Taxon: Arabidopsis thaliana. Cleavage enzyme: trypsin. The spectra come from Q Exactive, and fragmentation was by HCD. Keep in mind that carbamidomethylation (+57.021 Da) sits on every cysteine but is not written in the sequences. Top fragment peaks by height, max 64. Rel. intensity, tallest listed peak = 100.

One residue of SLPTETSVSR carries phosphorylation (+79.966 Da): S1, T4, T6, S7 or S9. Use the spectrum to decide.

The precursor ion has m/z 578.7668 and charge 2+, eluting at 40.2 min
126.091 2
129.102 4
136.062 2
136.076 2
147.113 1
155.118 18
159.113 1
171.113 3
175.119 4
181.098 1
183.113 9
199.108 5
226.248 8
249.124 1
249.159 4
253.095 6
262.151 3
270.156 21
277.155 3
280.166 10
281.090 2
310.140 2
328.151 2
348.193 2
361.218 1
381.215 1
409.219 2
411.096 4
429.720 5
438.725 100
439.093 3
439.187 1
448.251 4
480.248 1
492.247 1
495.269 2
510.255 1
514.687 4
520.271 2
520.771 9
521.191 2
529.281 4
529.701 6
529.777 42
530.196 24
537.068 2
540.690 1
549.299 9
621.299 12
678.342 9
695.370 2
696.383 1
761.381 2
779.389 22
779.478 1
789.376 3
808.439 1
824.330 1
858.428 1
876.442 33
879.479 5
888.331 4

site: S1 | peptide: S(+79.97)LPTETSVSR. Take y8^2 at 438.725, y7 at 779.389 and y8 at 876.442: this evidence fits S1 and not T4. The modification must be on S1, not on T6, to fit y8^2 at 438.725, y7 at 779.389 and y8 at 876.442. The ions y8^2 at 438.725, y7 at 779.389 and y8 at 876.442 fit S1 and not S7.

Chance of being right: 99%
Matched peaks: [(175.12, "y1"), (262.15, "y2"), (361.22, "y3"), (448.25, "y4"), (549.30, "y5"), (678.34, "y6"), (779.39, "y7"), (876.44, "y8"), (438.73, "y8^2"), (495.27, "y9^2"), (281.09, "b2"), (761.38, "y7-18"), (858.43, "y8-18"), (429.72, "y8-18^2"), (183.11, "b2-98"), (280.17, "b3-98"), (381.22, "b4-98"), (510.26, "b5-98"), (253.10, "a2"), (529.78, "precursor-98^2"), (171.11, "int PT-28"), (181.10, "int PT-18"), (199.11, "int PT"), (310.14, "int PTE-18"), (328.15, "int PTE")]